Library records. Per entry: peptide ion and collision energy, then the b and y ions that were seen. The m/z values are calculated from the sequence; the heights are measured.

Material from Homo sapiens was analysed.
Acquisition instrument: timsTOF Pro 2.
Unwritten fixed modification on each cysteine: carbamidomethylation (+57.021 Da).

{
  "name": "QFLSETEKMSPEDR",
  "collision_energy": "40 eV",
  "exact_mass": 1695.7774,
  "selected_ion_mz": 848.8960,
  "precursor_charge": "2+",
  "ms2": [[290.146, 100.0, "y2+"], [516.241, 53.1, "y4+"], [603.273, 95.3, "y5+"], [706.341, 34.4, "b6+"], [734.314, 85.9, "y6+"], [862.409, 32.8, "y7+"], [991.451, 48.4, "y8+"], [1092.499, 71.9, "y9+"], [1094.519, 39.1, "b9+"], [1308.574, 65.6, "y11+"], [1421.658, 37.5, "y12+"]]
}

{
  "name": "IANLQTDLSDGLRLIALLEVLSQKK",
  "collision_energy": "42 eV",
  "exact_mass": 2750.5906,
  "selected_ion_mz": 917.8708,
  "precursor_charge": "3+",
  "ms2": [[412.255, 87.6, "b4+"], [490.298, 30.3, "y4+"], [540.314, 73.0, "b5+"], [603.382, 12.4, "y5+"], [699.373, 36.0, "b13++"], [756.389, 11.2, "b7+"], [831.493, 12.4, "y7+"], [904.517, 11.2, "b17++"], [942.070, 27.0, "y17++"], [1056.125, 12.4, "y19++"], [1106.649, 61.8, "y20++"], [1128.699, 32.6, "y10+"], [1170.678, 84.3, "y21++"], [1241.637, 14.6, "b12+"], [1284.242, 68.6, "y23++"], [1319.760, 100.0, "y24++"]]
}

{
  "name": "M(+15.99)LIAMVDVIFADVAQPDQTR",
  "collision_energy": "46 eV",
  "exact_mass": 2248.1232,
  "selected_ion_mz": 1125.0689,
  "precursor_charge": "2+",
  "ms2": [[374.211, 7.8, "b3+"], [404.225, 53.1, "y3+"], [445.248, 21.9, "b4+"], [576.288, 48.4, "b5+"], [616.305, 100.0, "y5+"], [675.357, 43.0, "b6+"], [744.363, 7.8, "y6+"], [790.384, 19.5, "b7+"], [815.401, 54.7, "y7+"], [889.452, 18.8, "b8+"], [1002.536, 8.6, "b9+"], [1029.496, 30.5, "y9+"], [1100.533, 7.8, "y10+"], [1220.642, 32.8, "b11+"], [1247.601, 21.9, "y11+"], [1335.669, 8.6, "b12+"], [1360.686, 18.8, "y12+"], [1434.737, 8.6, "b13+"], [1459.754, 53.9, "y13+"], [1505.774, 23.4, "b14+"], [1574.781, 18.8, "y14+"], [1633.833, 46.9, "b15+"], [1673.849, 7.8, "y15+"]]
}

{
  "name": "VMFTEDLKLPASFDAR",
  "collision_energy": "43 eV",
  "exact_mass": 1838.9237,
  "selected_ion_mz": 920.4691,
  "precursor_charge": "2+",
  "ms2": [[231.116, 47.0, "b2+"], [246.156, 49.7, "y2+"], [361.183, 59.1, "y3+"], [378.185, 41.4, "b3+"], [479.232, 29.8, "b4+"], [508.251, 17.1, "y4+"], [595.283, 11.6, "y5+"], [608.275, 28.7, "b5+"], [666.321, 22.1, "y6+"], [723.302, 49.7, "b6+"], [763.373, 100.0, "y7+"], [836.386, 22.1, "b7+"], [876.457, 28.7, "y8+"], [964.481, 33.2, "b8+"], [1004.552, 25.4, "y9+"], [1077.565, 29.8, "b9+"], [1117.636, 26.0, "y10+"], [1232.663, 5.5, "y11+"], [1245.655, 27.1, "b11+"], [1332.687, 20.4, "b12+"], [1361.706, 23.2, "y12+"], [1462.754, 6.1, "y13+"], [1594.782, 6.6, "b14+"], [1609.822, 6.1, "y14+"]]
}

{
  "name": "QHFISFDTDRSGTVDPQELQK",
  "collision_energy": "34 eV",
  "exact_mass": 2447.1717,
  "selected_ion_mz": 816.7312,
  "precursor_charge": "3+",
  "ms2": [[266.125, 27.2, "b2+"], [388.255, 10.7, "y3+"], [413.193, 46.6, "b3+"], [429.222, 100.0, "y7++"], [517.298, 58.3, "y4+"], [526.277, 29.1, "b4+"], [679.357, 24.3, "y12++"], [742.409, 76.7, "y6+"], [787.394, 55.3, "y14++"], [853.892, 10.7, "b15++"], [857.436, 21.4, "y7+"], [875.405, 22.3, "b7+"], [918.442, 42.7, "y16++"], [961.958, 51.5, "y17++"], [1018.500, 25.2, "y18++"], [1087.511, 44.7, "b19++"], [1091.479, 22.3, "b9+"], [1092.034, 47.6, "y19++"], [1201.606, 60.2, "y11+"]]
}

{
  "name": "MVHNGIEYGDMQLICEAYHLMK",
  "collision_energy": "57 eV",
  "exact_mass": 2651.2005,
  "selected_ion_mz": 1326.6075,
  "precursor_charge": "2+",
  "ms2": [[368.175, 49.1, "b3+"], [482.218, 68.4, "b4+"], [528.296, 17.5, "y4+"], [539.240, 19.3, "b5+"], [652.324, 100.0, "b6+"], [691.360, 61.4, "y5+"], [944.429, 77.2, "b8+"], [1051.470, 42.1, "y8+"], [1116.478, 59.7, "b10+"], [1164.554, 45.6, "y9+"], [1277.638, 93.0, "y10+"], [1375.577, 82.5, "b12+"], [1536.737, 36.8, "y12+"]]
}

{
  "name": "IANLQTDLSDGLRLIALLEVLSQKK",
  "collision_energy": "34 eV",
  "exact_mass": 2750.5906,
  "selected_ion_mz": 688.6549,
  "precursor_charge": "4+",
  "ms2": [[299.171, 94.9, "b3+"], [490.298, 100.0, "y4+"], [603.382, 35.6, "y5+"], [702.451, 66.1, "y6+"], [831.493, 16.9, "y7+"], [942.070, 52.5, "y17++"], [1056.125, 74.6, "y19++"], [1106.649, 72.9, "y20++"], [1397.738, 40.7, "b13+"]]
}

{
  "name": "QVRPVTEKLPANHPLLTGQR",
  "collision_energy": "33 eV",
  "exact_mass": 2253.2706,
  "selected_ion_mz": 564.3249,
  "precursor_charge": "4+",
  "ms2": [[303.178, 42.6, "y2+"], [360.199, 24.1, "y3+"], [384.235, 33.3, "b3+"], [392.737, 15.4, "y7++"], [461.247, 21.0, "y4+"], [461.267, 26.5, "y8++"], [518.288, 33.3, "y9++"], [526.317, 24.7, "b9++"], [553.807, 49.4, "y10++"], [574.331, 99.4, "y5+"], [580.357, 39.5, "b5+"], [602.333, 29.6, "y11++"], [658.875, 32.7, "y12++"], [681.404, 6.2, "b6+"], [687.415, 100.0, "y6+"], [735.912, 23.5, "b13++"], [784.468, 76.6, "y7+"], [810.447, 21.6, "b7+"], [921.526, 58.0, "y8+"], [938.542, 34.0, "b8+"], [1035.569, 14.2, "y9+"], [1051.626, 44.4, "b9+"], [1106.607, 27.8, "y10+"], [1203.659, 13.0, "y11+"]]
}